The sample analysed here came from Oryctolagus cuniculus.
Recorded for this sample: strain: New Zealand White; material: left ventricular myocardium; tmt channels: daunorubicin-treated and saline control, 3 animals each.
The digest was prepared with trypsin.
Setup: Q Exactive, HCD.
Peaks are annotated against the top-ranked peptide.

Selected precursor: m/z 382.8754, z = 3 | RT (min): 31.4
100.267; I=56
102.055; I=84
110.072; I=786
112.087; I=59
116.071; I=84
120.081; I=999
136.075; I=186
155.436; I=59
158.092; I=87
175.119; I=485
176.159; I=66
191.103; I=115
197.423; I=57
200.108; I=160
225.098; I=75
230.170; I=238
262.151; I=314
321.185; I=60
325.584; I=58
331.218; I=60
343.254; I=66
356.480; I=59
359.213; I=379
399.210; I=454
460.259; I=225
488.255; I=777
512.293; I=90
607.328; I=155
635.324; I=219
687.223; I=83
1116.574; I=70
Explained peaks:
175.119 y1
262.151 y2
399.210 y3
200.108 y3++
512.293 y4
359.213 b1
488.255 b2
635.324 b3
158.092 y1-NH3
191.103 y3-H2O++
331.218 a1
460.259 a2
607.328 a3
225.098 internal-HS
102.055 imm(E)
110.072 imm(H)
112.087 imm(R-NH3)
120.081 imm(F)
230.170 whole tag
Proposed sequence: [+229.1629]-EEFIHSR
Estimated probability: 98%
PTMs: a TMT 6/10/11-plex tag on the N-terminus | Theoretical neutral mass: 1145.6032 Da | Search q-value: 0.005 | Source protein: Kinesin light chain 1 (KLC1, A0A5F9CMJ2) | Position in protein: 141-147 | Species: Oryctolagus cuniculus | Order not shown by the fragments: none